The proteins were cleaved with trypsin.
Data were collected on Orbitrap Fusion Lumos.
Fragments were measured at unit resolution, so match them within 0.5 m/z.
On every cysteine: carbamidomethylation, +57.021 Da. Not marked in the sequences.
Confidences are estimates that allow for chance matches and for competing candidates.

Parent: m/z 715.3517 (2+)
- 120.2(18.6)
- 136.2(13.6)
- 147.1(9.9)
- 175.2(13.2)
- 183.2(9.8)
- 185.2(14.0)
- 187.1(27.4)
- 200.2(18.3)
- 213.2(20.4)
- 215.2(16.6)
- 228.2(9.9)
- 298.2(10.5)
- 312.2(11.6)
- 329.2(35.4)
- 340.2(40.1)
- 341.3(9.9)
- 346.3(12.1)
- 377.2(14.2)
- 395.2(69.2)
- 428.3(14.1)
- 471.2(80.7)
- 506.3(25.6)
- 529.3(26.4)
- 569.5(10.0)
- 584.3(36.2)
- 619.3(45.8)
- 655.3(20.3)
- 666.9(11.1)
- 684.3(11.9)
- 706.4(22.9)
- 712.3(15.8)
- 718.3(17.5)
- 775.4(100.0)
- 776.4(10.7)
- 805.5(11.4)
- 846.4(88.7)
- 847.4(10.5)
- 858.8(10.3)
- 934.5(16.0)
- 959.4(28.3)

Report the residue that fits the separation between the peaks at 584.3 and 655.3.
The gap amounts to 71.0; the matching residue is alanine (A) at residue mass 71.0.

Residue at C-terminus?
R (arginine).

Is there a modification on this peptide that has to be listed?
Yes. The peptide carries the following: cyclisation to pyroglutamate on the N-terminus.

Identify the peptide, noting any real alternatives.
(-17.03)-QDLMLAGVICGNR
How sure: secure

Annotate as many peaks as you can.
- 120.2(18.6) unassigned
- 136.2(13.6) unassigned
- 147.1(9.9) unassigned
- 175.2(13.2) y1+
- 183.2(9.8) unassigned
- 185.2(14.0) unassigned
- 187.1(27.4) unassigned
- 200.2(18.3) unassigned
- 213.2(20.4) unassigned
- 215.2(16.6) unassigned
- 228.2(9.9) unassigned
- 298.2(10.5) unassigned
- 312.2(11.6) a3+
- 329.2(35.4) unassigned
- 340.2(40.1) b3+
- 341.3(9.9) unassigned
- 346.3(12.1) y3+
- 377.2(14.2) unassigned
- 395.2(69.2) unassigned
- 428.3(14.1) unassigned
- 471.2(80.7) b4+
- 506.3(25.6) y4+
- 529.3(26.4) unassigned
- 569.5(10.0) unassigned
- 584.3(36.2) b5+
- 619.3(45.8) y5+
- 655.3(20.3) b6+
- 666.9(11.1) unassigned
- 684.3(11.9) a7+
- 706.4(22.9) p-H2O++
- 712.3(15.8) b7+
- 718.3(17.5) y6+
- 775.4(100.0) y7+
- 776.4(10.7) y7+ isotope
- 805.5(11.4) unassigned
- 846.4(88.7) y8+
- 847.4(10.5) y8+ isotope
- 858.8(10.3) unassigned
- 934.5(16.0) unassigned
- 959.4(28.3) y9+

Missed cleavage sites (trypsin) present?
No, none.